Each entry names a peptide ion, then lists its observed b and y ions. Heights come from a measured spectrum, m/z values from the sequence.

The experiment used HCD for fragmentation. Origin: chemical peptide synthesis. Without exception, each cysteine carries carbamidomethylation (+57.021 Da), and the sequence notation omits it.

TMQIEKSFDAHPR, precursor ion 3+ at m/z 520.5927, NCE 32
1086.533 (3333) (y9)
957.490 (2908) (y8)
829.395 (10000) (y7)
742.363 (3127) (y6)
729.862 (2002) (y12++)
664.341 (8545) (y11++)
603.281 (260) (b5)
600.312 (6553) (y10++)
595.295 (3765) (y5)
543.770 (3127) (y9++)
480.268 (7188) (y4)
479.249 (4275) (y8++)
474.238 (656) (b4)
415.201 (986) (y7++)
409.231 (2432) (y3)
361.154 (1798) (b3)
272.172 (7920) (y2)
240.638 (2527) (y4++)
233.095 (3210) (b2)
205.119 (972) (y3++)
175.119 (1390) (y1)

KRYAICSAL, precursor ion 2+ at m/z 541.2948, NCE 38
950.488 (2323) (b8)
879.451 (3269) (b7)
792.419 (770) (b6)
632.388 (6567) (b5)
519.304 (4490) (b4)
396.713 (695) (b6++)
285.203 (1143) (b2)
203.139 (6279) (y2)
132.102 (10000) (y1)

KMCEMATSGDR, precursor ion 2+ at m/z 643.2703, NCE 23
1157.438 (10000) (y10)
1111.422 (3408) (b10)
1026.398 (9722) (y9)
939.373 (235) (b8)
866.367 (3208) (y8)
852.341 (724) (b7)
751.294 (1157) (b6)
737.325 (3032) (y7)
680.256 (1443) (b5)
606.284 (3357) (y6)
579.223 (2571) (y10++)
549.216 (1143) (b4)
535.247 (2069) (y5)
513.703 (1054) (y9++)
434.199 (1184) (y4)
420.173 (959) (b3)
347.167 (556) (y3)
260.143 (2175) (b2)
175.119 (3037) (y1)

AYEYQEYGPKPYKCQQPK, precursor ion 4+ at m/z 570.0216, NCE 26
1048.524 (436) (y8)
1021.986 (107) (y16++)
957.464 (727) (y15++)
875.933 (2573) (y14++)
811.903 (4570) (y13++)
788.408 (150) (y6)
784.315 (60) (b6)
747.382 (3813) (y12++)
736.014 (1591) (y17+++)
681.660 (10000) (y16+++)
665.850 (3740) (y11++)
660.313 (493) (y5)
638.645 (8472) (y15+++)
637.340 (861) (y10++)
584.291 (1653) (y14+++)
541.605 (655) (y13+++)
527.214 (127) (b4)
524.766 (977) (y8++)
500.283 (85) (y4)
498.590 (936) (y12+++)
425.229 (54) (y10+++)
394.708 (71) (y6++)
372.224 (46) (y3)
364.150 (1151) (b3)
330.660 (168) (y5++)
244.166 (472) (y2)
235.108 (4834) (b2)
147.113 (162) (y1)

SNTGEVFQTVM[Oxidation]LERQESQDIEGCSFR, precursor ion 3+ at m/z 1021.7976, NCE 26
1431.655 (1516) (y24++)
1381.131 (2690) (y23++)
1288.099 (5581) (y21++)
1238.565 (10000) (y20++)
1198.516 (3054) (y10)
1165.031 (6201) (y19++)
1111.484 (1353) (y9)
1101.002 (5962) (y18++)
1050.478 (3481) (y17++)
1000.944 (3611) (y16++)
983.425 (2040) (y8)
927.426 (2927) (y15++)
870.884 (1595) (y14++)
868.398 (4839) (y7)
806.363 (3796) (y13++)
755.314 (2235) (y6)
626.271 (4177) (y5)
588.262 (2678) (b6)
489.194 (3022) (b5)
360.151 (872) (b4)
303.130 (3821) (b3)
202.082 (6519) (b2)
175.119 (1223) (y1)

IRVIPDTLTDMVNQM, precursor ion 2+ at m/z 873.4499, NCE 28
1468.783 (3945) (b13)
1354.740 (10000) (b12)
1264.555 (1738) (y11)
1255.672 (4709) (b11)
1124.631 (5488) (b10)
1009.604 (1785) (b9)
908.556 (2720) (b8)
798.924 (5439) (b14++)
795.472 (1282) (b7)
734.895 (1074) (b13++)
694.425 (1371) (b6)
677.874 (1693) (b12++)
628.339 (1884) (b11++)
622.269 (331) (y5)
579.398 (289) (b5)
562.819 (4622) (b10++)
505.306 (370) (b9++)
491.228 (740) (y4)
482.345 (9766) (b4)
454.782 (533) (b8++)
392.160 (4155) (y3)
369.261 (768) (b3)
278.117 (3323) (y2)
270.192 (533) (b2)
150.058 (256) (y1)

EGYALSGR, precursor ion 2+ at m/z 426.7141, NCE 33
723.378 (1354) (y7)
666.357 (1923) (y6)
503.294 (9175) (y5)
432.257 (9868) (y4)
350.135 (1006) (b3)
319.172 (10000) (y3)
232.140 (1500) (y2)
187.071 (1213) (b2)
175.119 (2869) (y1)

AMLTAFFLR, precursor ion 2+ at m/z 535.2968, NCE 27
998.549 (178) (y8)
867.509 (8320) (y7)
754.425 (10000) (y6)
653.377 (5366) (y5)
635.322 (58) (b6)
582.340 (3264) (y4)
499.778 (103) (y8++)
488.254 (220) (b5)
435.271 (972) (y3)
434.258 (589) (y7++)
417.217 (639) (b4)
377.716 (153) (y6++)
316.169 (1116) (b3)
288.203 (287) (y2)
203.085 (5083) (b2)
175.119 (439) (y1)

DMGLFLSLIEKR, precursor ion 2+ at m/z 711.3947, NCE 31
1175.715 (2656) (y10)
1118.693 (703) (y9)
1005.609 (10000) (y8)
877.449 (151) (b8)
858.541 (7539) (y7)
764.365 (298) (b7)
745.457 (8433) (y6)
677.333 (547) (b6)
658.425 (1893) (y5)
653.881 (1366) (y11++)
588.361 (2971) (y10++)
564.249 (1536) (b5)
559.850 (907) (y9++)
545.341 (1620) (y4)
503.308 (2124) (y8++)
432.257 (1177) (y3)
429.774 (421) (y7++)
417.180 (2922) (b4)
373.232 (210) (y6++)
304.096 (9780) (b3)
303.214 (2148) (y2)
247.075 (2284) (b2)
175.119 (1089) (y1)

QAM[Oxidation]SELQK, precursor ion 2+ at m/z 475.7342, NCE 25
822.403 (2063) (y7)
804.356 (563) (b7)
604.330 (7534) (y5)
517.298 (2581) (y4)
411.705 (1790) (y7++)
388.255 (3906) (y3)
376.186 (4070) (y6++)
275.171 (2734) (y2)
200.103 (4302) (b2)
147.113 (10000) (y1)

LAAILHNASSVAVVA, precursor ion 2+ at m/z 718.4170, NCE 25
1247.711 (2487) (b13)
1148.642 (4143) (b12)
1077.605 (915) (b11)
978.537 (960) (b10)
891.505 (352) (b9)
804.473 (246) (b8)
673.893 (633) (b14++)
624.359 (3191) (b13++)
574.825 (10000) (b12++)
539.306 (3315) (b11++)
489.772 (525) (b10++)
369.250 (227) (b4)
359.229 (88) (y4)
288.192 (224) (y3)
256.166 (163) (b3)
189.123 (2194) (y2)
185.128 (216) (b2)